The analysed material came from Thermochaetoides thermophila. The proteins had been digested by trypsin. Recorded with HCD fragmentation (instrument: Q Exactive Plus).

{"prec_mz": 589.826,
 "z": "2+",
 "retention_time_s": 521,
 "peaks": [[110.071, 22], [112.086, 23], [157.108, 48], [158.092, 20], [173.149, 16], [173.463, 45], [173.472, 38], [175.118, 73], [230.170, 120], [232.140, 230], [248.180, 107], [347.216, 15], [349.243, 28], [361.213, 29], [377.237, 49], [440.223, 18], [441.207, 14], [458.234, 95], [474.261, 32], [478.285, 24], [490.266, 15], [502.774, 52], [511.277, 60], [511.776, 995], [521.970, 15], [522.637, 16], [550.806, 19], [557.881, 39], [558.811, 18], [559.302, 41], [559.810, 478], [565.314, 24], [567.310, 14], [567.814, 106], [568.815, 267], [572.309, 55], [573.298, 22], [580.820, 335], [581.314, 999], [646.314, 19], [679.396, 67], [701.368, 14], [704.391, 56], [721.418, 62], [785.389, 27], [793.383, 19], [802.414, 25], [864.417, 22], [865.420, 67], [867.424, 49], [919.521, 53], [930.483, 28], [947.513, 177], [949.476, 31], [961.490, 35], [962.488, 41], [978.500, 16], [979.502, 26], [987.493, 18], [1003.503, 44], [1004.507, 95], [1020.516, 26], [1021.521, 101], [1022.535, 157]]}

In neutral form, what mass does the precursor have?
1177.637 Da, obtained as 2 × (m/z − 1.00728).

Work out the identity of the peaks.
y1 +R 175.118, y2 +G 232.140, y4 +PE 458.234, y6 +SR 701.368, y7 +T 802.414, b1 +[TMT6plex]-F 377.237, b2 +T 478.285, b3 +S 565.314, b4 +R 721.418, b4++ 361.213, b6 +PE 947.513, b6++ 474.261, b7++ +G 502.774, y1-H2O 157.108, y1-NH3 158.092, y4-H2O 440.223, y4-NH3 441.207, y7-NH3 785.389, b4-NH3 704.391, b6-NH3 930.483, a1 349.243, a6 919.521, precursor-H2O++ 580.820, precursor-NH3++ 581.314, imm(R-NH3) 112.086, whole tag 230.170

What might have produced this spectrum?
#1 [TMT6plex]-FTSRPEGR (confidence 0.99)

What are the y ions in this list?
y1, y2, y4, y6 and y7.